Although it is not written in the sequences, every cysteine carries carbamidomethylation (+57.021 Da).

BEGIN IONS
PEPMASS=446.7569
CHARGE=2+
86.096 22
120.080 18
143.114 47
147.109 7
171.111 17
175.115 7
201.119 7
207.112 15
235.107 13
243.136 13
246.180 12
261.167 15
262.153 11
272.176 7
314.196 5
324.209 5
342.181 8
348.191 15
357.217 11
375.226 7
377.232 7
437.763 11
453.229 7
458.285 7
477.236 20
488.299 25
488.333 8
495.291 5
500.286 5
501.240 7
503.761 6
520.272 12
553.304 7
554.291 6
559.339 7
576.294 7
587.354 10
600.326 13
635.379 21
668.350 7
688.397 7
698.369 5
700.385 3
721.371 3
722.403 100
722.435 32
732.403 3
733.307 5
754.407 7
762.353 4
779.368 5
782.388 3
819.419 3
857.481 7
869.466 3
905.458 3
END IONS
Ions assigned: 147.11 (y1 +K); 246.18 (y2 +V); 375.23 (y3 +E); 488.30 (y4 +L); 635.38 (y5 +F); 722.40 (y6 +S); 171.11 (b2 +GL); 357.22 (y3-H2O); 500.29 (b5-H2O); 437.76 (precursor-H2O^2); 348.19 (internal-LSF); 86.10 (immonium L/I); 120.08 (immonium F)
Peptide: GLSFLEVK
P(correct): 0.99
Modifications: none | Calculated mass: 891.5066 Da | Precursor mass error: -8.2 ppm | Intensity explained: 41% | Backbone bonds with an ion: 6 of 7 | Protein: Neuroguidin (NGDN, Q8NEJ9) | Protein's organism: Homo sapiens | Observed mass: 891.499 Da

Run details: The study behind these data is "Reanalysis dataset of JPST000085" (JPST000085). Species: Homo sapiens. Sample conditions: strain: 585A1 induced pluripotent stem cell line; material: cells. enzyme=trypsin. Instrument used: TripleTOF 5600.